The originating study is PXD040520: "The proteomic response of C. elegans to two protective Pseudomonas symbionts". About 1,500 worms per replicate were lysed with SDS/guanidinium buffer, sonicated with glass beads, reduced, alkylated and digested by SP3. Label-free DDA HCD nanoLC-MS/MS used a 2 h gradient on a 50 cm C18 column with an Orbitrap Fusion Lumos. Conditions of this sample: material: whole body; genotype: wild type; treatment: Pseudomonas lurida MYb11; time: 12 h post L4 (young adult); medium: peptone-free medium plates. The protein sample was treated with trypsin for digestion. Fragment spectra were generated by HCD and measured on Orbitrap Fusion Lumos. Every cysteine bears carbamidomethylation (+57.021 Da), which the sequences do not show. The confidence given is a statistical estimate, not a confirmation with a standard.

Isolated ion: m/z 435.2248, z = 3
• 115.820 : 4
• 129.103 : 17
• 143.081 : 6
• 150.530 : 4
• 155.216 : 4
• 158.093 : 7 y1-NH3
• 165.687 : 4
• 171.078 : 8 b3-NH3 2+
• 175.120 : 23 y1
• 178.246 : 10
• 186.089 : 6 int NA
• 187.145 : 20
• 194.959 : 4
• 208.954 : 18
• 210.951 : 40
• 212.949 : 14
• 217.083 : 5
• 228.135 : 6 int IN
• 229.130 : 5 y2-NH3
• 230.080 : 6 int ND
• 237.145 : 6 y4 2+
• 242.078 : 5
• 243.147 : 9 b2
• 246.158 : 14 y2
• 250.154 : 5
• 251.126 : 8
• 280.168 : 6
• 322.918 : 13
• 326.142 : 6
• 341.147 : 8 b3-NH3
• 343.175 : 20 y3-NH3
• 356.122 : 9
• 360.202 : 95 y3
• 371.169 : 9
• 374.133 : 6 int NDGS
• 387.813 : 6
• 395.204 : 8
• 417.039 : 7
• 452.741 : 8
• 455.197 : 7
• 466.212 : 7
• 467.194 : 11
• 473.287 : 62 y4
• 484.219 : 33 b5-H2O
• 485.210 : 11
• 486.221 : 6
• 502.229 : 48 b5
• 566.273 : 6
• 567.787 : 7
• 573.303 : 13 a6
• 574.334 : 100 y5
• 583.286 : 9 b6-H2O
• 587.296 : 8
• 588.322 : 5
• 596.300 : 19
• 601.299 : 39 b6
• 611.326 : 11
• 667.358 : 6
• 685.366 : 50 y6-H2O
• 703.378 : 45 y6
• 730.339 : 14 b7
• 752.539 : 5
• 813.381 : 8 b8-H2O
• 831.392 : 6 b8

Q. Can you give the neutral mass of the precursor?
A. In daltons, 1302.653, from (m/z − 1.00728) × 3.

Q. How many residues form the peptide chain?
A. A total of 12 residues.

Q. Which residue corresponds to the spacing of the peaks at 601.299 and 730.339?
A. Measured gap 129.040 versus residue mass 129.043: a match to glutamate (E).

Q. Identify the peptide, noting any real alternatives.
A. KNDGSVETINAR (0.99)

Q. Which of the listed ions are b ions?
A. b2, b5, b6, b7 and b8.